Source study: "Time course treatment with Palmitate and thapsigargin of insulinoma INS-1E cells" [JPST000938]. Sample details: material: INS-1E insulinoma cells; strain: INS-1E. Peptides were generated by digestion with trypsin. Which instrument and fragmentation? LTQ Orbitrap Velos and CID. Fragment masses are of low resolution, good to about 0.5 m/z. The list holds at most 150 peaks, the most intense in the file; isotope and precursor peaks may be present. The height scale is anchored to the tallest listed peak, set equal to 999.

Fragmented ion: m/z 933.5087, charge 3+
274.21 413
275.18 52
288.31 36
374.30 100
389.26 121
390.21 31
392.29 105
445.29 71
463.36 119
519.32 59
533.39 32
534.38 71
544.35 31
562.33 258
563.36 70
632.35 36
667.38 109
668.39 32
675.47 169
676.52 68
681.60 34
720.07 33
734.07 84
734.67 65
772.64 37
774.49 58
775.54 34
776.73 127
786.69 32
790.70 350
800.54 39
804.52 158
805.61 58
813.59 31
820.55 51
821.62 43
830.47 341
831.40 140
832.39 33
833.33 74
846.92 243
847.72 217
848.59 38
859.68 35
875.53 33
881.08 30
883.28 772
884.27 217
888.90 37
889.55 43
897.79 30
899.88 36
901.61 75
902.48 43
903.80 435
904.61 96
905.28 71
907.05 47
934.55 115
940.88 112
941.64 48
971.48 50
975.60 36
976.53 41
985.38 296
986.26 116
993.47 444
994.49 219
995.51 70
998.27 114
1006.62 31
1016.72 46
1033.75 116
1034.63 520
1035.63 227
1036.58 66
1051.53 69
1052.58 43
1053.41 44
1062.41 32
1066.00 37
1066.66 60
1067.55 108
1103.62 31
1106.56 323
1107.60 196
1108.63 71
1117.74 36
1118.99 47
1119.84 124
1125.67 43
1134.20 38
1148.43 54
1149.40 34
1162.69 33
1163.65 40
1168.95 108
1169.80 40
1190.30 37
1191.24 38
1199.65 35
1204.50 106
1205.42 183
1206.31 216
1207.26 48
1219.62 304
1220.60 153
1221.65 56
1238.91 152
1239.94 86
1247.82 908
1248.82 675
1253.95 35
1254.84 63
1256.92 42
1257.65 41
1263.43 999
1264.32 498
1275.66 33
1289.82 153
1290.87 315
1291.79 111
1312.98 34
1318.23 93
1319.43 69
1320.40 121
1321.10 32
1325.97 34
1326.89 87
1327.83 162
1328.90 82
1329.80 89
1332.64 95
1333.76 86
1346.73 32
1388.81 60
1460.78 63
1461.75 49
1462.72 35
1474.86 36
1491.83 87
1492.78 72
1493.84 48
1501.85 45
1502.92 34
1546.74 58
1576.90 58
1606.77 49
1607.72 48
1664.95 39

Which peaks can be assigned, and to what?
m/z 274.21: y_2
m/z 389.26: y_3
m/z 667.38: y_5
m/z 830.47: y_6
m/z 993.47: y_7
m/z 1106.56: y_8
m/z 1219.62: y_9
m/z 1332.64: y_10
m/z 883.28: y_11²⁺
m/z 940.88: y_12²⁺
m/z 998.27: y_13²⁺
m/z 1168.95: y_16²⁺
m/z 1204.50: y_17²⁺
m/z 392.29: b_1
m/z 463.36: b_2
m/z 562.33: b_3
m/z 675.47: b_4
m/z 804.52: b_5
m/z 1034.63: b_7
m/z 734.07: b_8²⁺
m/z 790.70: b_9²⁺
m/z 846.92: b_10²⁺
m/z 903.80: b_11²⁺
m/z 985.38: b_12²⁺
m/z 1066.66: b_13²⁺
m/z 1263.43: b_16²⁺
m/z 445.29: b_2-H2O
m/z 544.35: b_3-H2O
m/z 534.38: a_3
m/z 390.21: y_3 iso1
m/z 563.36: b_3 iso1
m/z 668.39: y_5 iso1
m/z 676.52: b_4 iso1
m/z 805.61: b_5 iso1
m/z 831.40: y_6 iso1
m/z 994.49: y_7 iso1
m/z 1035.63: b_7 iso1
m/z 1107.60: y_8 iso1
m/z 1220.60: y_9 iso1
m/z 1333.76: y_10 iso1

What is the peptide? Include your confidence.
[iTRAQ8plex]-SAVLEDDK[iTRAQ8plex]LLLYYYDDVR
Conf.: very high

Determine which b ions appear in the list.
b1, b2, b3, b4, b5, b7, b8, b9, b10, b11, b12, b13 and b16.